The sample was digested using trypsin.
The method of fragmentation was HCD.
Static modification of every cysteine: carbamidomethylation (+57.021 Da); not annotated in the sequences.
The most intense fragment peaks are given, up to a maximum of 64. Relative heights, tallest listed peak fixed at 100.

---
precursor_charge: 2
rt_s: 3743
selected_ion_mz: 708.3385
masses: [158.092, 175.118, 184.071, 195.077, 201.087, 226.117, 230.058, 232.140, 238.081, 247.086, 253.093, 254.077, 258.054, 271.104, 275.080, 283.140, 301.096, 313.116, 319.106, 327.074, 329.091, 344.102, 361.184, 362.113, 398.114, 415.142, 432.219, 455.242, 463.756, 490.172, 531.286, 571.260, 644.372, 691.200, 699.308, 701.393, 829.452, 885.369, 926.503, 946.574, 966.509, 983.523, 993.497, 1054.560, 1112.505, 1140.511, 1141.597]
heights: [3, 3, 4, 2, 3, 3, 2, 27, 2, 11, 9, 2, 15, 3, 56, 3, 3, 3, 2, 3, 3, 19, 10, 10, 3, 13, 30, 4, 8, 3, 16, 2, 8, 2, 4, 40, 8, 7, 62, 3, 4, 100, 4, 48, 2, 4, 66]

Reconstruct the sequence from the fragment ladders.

The neutral mass calculated from the precursor m/z 708.3385 and charge 2+ is 1414.662 Da.

Reading the y ions from the C-terminus, with water plus a proton (19.018) as the start:
y1 175.118: +156.100 = R
y2 232.140: +57.022 = G
y3 361.184: +129.044 = E
y4 432.219: +71.035 = A
y5 531.286: +99.067 = V
y6 644.372: +113.086 = L/I
y7 701.393: +57.021 = G
y8 829.452: +128.059 = Q
y9 926.503: +97.051 = P
y10 983.523: +57.020 = G
y11 1054.560: +71.037 = A
y12 1141.597: +87.037 = S
How far from the last y ion to MH+? 274.07 = a gap that may be C(+57.02) + N (this step gives no order)

Reading from the N-terminal end, the b series starts at a proton (1.007):
b2 275.080: +274.073 = a gap that may be C(+57.02) + N (this step gives no order)
b3 362.113: +87.033 = S
b 490.172: +128.059 = a gap that may be Q, or A + G (this step gives no order)

Sequence with mass gaps: <gap 274.073>SAGPQGLVAEGR. I and L are not distinguished.

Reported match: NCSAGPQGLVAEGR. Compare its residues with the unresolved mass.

- NC(+57.02): calculated 274.074, observed 274.073
The peptide's calculated mass is 1414.662 Da.

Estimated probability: 99%
Fragment assignments: 158.092 is y1-17 | 175.118 is y1 | 201.087 is int(AE) | 226.117 is int(PQ) | 232.140 is y2 | 247.086 is a2 | 258.054 is b2-17 | 275.080 is b2 | 283.140 is int(GPQ) | 301.096 is int(CSA-18) | 319.106 is int(CSA) | 344.102 is b3-18 | 361.184 is y3 | 362.113 is b3 | 415.142 is b4-18 | 432.219 is y4 | 455.242 is y9-17^2 | 463.756 is y9^2 | 490.172 is b5 | 531.286 is y5 | 644.372 is y6 | 701.393 is y7 | 829.452 is y8 | 926.503 is y9 | 966.509 is y10-17 | 983.523 is y10 | 1054.560 is y11 | 1141.597 is y12